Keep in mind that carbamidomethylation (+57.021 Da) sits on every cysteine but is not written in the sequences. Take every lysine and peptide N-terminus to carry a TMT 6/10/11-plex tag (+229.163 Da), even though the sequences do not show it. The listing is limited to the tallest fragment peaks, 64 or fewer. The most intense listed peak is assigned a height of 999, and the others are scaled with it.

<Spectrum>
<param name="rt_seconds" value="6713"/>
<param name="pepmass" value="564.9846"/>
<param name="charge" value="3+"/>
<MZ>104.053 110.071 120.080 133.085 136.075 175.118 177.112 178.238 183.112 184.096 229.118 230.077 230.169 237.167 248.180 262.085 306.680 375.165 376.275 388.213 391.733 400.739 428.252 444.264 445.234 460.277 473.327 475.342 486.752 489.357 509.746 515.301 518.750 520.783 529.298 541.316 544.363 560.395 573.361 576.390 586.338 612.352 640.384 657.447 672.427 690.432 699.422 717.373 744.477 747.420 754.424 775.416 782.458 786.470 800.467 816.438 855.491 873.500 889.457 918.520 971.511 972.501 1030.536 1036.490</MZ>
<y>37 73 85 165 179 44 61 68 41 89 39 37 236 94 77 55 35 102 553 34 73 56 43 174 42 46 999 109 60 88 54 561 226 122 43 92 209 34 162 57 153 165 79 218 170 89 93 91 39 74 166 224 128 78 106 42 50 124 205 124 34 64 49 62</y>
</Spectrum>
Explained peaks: 376.275 -> y1 +K, 473.327 -> y2 +P, 237.167 -> y2^2, 544.363 -> y3 +A, 657.447 -> y4 +L, 918.520 -> y6 +NM[Oxidation], 515.301 -> b3 +GLD, 612.352 -> b4 +P, 775.416 -> b5 +Y, 889.457 -> b6 +N, 1036.490 -> b7 +M[Oxidation], 972.501 -> b7-CH4SO, 747.420 -> a5, 229.118 -> internal LD, 262.085 -> internal NM[Oxidation], 375.165 -> internal PYN, 104.053 -> imm. M, 136.075 -> imm. Y, 230.169 -> whole tag
Possible peptides:
- GLDPYNM[Oxidation]LAPK, almost certain
Mods: oxidation on M7
Bond coverage: 8 of 10
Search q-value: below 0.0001
From protein: Cytochrome c oxidase subunit 5B, mitochondrial (COX5B, A0ABI7XUB4)
Position in protein: 58-68

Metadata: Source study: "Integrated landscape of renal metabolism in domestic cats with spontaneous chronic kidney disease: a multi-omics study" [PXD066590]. Species sampled: Felis catus. Sample conditions: material: kidney cortex. Proteins were cut into peptides with trypsin. Spectrometer: Orbitrap Fusion Lumos.